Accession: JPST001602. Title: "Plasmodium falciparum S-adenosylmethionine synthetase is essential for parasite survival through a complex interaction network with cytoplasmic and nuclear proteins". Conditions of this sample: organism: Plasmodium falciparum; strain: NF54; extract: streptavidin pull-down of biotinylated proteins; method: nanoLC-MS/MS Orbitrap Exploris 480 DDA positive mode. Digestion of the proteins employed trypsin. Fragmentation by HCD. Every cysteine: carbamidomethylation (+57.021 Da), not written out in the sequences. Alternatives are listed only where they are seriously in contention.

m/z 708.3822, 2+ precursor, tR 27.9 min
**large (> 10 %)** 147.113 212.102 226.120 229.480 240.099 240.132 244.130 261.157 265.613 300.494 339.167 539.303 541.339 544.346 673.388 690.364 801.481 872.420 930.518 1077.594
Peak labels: [(147.113, "y1 +K"), (261.157, "y2 +N"), (544.346, "y5 +LAV"), (673.388, "y6 +E"), (801.481, "y7 +K"), (930.518, "y8 +E"), (1077.594, "y9 +F"), (539.303, "y9^2+"), (240.099, "b2 +[-17.0265]-QQ"), (339.167, "b3 +V"), (872.420, "b7"), (244.130, "y2-NH3"), (212.102, "a2")]
Proposed peptide: [-17.0265]-QQVFEKELAVNK
Estimated confidence: 0.99
Alternatives: n/a
Elemental formula: C64H102N16O20
Matched intensity: 76%
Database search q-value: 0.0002
Order not shown by the fragments: Q1-Q2, L8-V10